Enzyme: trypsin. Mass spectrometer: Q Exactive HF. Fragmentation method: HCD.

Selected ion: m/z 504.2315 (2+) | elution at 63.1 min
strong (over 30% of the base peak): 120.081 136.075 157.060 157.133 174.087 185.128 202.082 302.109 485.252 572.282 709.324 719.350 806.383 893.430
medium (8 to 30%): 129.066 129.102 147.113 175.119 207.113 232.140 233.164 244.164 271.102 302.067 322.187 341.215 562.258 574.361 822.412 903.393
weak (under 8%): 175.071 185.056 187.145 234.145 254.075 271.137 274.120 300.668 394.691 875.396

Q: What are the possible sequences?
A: NSSFSYFR, probability 0.99

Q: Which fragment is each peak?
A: immonium F = 120.08 | immonium Y = 136.08 | internal SS-H2O = 157.06 | a2 = 174.09 | internal SS = 175.07 | y1 = 175.12 | b2-NH3 = 185.06 | b2 = 202.08 | b3-H2O = 271.10 | y2 = 322.19 | y6-H2O^2+ = 394.69 | y3 = 485.25 | y4 = 572.28 | y5 = 719.35 | y6 = 806.38 | y7-H2O = 875.40